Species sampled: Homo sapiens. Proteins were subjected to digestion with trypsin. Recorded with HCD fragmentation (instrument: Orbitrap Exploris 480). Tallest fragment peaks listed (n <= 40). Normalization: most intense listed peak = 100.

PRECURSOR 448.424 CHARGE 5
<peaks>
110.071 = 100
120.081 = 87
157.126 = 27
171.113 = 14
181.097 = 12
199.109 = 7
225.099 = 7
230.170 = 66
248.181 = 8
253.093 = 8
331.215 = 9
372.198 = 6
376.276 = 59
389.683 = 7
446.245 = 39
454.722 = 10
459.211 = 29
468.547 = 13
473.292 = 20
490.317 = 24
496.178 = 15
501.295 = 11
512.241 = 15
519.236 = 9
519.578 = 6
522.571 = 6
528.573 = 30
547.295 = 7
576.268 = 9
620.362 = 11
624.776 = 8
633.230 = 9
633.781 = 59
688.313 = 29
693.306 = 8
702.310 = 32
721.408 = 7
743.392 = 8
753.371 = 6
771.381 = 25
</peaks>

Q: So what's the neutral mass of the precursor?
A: 2237.084 Da = 5 × (m/z − 1.00728).

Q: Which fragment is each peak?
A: {"H immonium": 110.071, "F immonium": 120.081, "int(PT-28)": 171.113, "int(PT-18)": 181.097, "int(PT)": 199.109, "int(SH)": 225.099, "cleaved tag": 230.170, "int(HD)": 253.093, "b(1)": 331.215, "y(1)": 376.276, "b(2)": 446.245, "b(6)(2+)": 454.722, "b(10)(3+)": 468.547, "y(2)-17": 473.292, "y(2)": 490.317, "int(HDQD)": 496.178, "b(7)(2+)": 512.241, "b(3)": 547.295, "b(8)(2+)": 576.268, "y(3)-17": 620.362, "b(9)-18(2+)": 624.776, "b(9)(2+)": 633.781, "b(10)-18(2+)": 693.306, "b(10)(2+)": 702.310, "y(4)-17": 721.408, "a(5)": 743.392, "b(5)-18": 753.371, "b(5)": 771.381}

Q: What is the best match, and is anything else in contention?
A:
1) (+229.16)-TDTSHHDQDHPTFNK(+229.16) (confidence 99%)

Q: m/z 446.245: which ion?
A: m/z 446.245 = b(2); the first 2 residues (TD), charge 1+.

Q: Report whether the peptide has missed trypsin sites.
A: Zero missed sites.